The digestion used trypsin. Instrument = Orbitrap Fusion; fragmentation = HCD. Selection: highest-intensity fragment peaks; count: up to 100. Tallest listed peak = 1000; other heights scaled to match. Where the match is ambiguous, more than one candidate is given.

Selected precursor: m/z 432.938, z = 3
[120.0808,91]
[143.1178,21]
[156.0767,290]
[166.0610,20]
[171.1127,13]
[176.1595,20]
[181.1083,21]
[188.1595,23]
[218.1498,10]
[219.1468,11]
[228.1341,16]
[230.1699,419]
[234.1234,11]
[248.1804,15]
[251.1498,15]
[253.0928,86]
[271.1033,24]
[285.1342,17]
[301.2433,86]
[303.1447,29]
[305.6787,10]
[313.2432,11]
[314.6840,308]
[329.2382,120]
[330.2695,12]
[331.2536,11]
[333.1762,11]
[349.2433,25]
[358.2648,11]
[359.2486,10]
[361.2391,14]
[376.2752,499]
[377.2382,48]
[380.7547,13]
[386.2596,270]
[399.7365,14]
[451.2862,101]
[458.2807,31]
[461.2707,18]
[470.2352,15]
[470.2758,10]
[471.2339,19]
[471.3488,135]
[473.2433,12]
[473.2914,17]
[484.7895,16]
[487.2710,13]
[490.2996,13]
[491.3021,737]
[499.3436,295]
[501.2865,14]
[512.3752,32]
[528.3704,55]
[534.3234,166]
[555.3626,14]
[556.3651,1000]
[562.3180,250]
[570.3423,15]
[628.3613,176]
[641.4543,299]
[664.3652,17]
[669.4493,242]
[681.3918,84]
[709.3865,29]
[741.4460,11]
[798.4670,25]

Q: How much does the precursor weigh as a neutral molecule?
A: 1295.792 Da, found by subtracting 1.00728 from the m/z and multiplying the difference by 3.

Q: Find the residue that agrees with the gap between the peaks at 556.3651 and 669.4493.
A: The residue matching the gap of 113.0842 is leucine or isoleucine (L/I), residue mass 113.0841.

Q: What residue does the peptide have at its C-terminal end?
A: Lysine (K).

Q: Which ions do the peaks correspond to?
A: 376.2752 y1 +K(+229.16) | 491.3021 y2 +D | 628.3613 y3 +H | 314.6840 y3++ | 741.4460 y4 +L | 798.4670 y5 +G | 399.7365 y5++ | 484.7895 y7++ +GL | 329.2382 b1 +(+229.16)-V | 386.2596 b2 +G | 499.3436 b3 +L | 556.3651 b4 +G | 669.4493 b5 +L | 461.2707 b7++ +HD | 359.2486 y1-NH3 | 473.2914 y2-H2O | 305.6787 y3-H2O++ | 301.2433 a1 | 358.2648 a2 | 471.3488 a3 | 528.3704 a4 | 641.4543 a5 | 143.1178 GL-CO internal | 171.1127 GL internal | 228.1341 GLG internal | 251.1498 LH internal | 253.0928 HD internal | 230.1699 whole tag

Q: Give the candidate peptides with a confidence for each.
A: {"(+229.16)-VGLGLHDK(+229.16)": "99%"}